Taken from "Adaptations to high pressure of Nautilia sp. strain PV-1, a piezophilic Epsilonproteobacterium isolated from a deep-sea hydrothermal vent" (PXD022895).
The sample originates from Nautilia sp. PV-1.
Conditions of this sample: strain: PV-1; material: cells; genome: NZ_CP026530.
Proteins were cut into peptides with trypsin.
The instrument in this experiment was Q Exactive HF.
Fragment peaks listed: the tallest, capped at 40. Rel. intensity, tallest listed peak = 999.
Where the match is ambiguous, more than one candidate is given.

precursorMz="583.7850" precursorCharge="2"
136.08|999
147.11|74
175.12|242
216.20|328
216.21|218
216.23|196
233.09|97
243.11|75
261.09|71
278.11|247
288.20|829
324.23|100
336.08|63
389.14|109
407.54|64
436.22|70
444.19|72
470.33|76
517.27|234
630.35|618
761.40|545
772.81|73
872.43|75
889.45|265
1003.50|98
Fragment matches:
y1 +R	175.12
y2 +L	288.20
y4 +ND	517.27
y5 +L	630.35
y6 +M	761.40
y7 +Q	889.45
y8 +N	1003.50
b2 +YN	278.11
y7-NH3	872.43
y7-H2O++	436.22
b2-NH3	261.09
b3-NH3	389.14
NQ internal	243.11
immonium Y	136.08
Proposed sequence: YNQMLNDLR
Reliability: 99%
Monoisotopic mass: 1165.5550 Da | Mass error: +0.4 ppm | Share of listed intensity explained: 77% | Neutral mass: 1165.555 Da | Residues whose order the peaks leave open: N6-D7